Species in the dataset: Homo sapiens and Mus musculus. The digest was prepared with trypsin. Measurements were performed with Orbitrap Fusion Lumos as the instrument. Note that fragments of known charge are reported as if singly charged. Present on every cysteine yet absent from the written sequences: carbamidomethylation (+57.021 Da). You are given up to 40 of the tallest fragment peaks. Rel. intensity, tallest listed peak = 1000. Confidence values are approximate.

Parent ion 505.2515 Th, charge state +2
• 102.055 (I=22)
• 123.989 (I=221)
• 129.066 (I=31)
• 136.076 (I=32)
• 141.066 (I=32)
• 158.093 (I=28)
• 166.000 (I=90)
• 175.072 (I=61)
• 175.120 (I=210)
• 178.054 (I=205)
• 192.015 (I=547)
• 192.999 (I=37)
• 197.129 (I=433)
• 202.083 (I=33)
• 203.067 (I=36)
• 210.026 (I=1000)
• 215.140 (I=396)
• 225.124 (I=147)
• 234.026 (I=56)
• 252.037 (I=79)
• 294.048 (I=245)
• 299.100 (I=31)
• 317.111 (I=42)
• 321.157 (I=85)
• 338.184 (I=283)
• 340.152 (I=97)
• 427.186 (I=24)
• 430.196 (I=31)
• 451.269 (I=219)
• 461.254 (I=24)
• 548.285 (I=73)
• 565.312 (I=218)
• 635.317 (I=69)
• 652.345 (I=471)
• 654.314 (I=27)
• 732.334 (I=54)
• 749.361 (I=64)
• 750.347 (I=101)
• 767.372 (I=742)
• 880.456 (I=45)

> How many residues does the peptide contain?
It has 8 residues.

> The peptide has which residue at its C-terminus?
The residue is arginine (R).

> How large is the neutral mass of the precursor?
1008.488 Da; that is (m/z − 1.00728) times 2.

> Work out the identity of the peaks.
102.055: a1+
136.076: imm. Y
158.093: y1-NH3+
175.072: internal DS-CO
175.120: y1+
202.083: internal SN
203.067: internal DS
215.140: a2+
225.124: b2-H2O+
299.100: internal DSN-H2O
317.111: internal DSN
321.157: y2-NH3+
338.184: y2+
340.152: b3-H2O+
427.186: b4-H2O+
430.196: internal LDSN
451.269: y3+
548.285: y4-NH3+
565.312: y4+
635.317: y5-NH3+
652.345: y5+
654.314: b6-H2O+
749.361: y6-H2O+
750.347: y6-NH3+
767.372: y6+
880.456: y7+

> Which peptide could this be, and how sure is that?
ELDSNLYR 99%

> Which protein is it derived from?
Myosin-9 (MYH9, P35579, Homo sapiens), residues 748 to 755; number of other genes with the same peptide: 1.

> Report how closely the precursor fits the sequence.
The m/z should be 505.2511 in theory, so the error is +0.8 ppm.

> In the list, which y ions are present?
y1, y2, y3, y4, y5, y6 and y7.

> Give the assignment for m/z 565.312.
The ion observed at m/z 565.312 is y4+. It represents the last 4 residues (NLYR), charge 1+.